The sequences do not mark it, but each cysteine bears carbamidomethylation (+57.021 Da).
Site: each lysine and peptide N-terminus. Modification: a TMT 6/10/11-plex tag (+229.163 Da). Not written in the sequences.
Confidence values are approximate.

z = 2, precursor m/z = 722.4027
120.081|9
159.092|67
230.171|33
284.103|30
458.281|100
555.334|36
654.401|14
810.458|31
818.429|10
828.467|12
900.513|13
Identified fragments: [(458.281, "b2"), (555.334, "b3"), (654.401, "b4"), (828.467, "b6"), (810.458, "b6-H2O"), (159.092, "imm(W)"), (230.171, "cleaved tag")]
Peptide call: LDPVSSAWNIL
Confidence: fairly confident
Mass error: -4.4 ppm; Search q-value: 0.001; Specificity: one end was not made by the enzyme

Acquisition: The biological material was derived from Danio rerio. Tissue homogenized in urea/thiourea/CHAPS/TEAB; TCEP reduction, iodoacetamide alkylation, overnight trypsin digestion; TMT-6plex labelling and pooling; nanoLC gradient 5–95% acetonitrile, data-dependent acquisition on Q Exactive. Protein cleavage by trypsin. Instrument of acquisition: Q Exactive.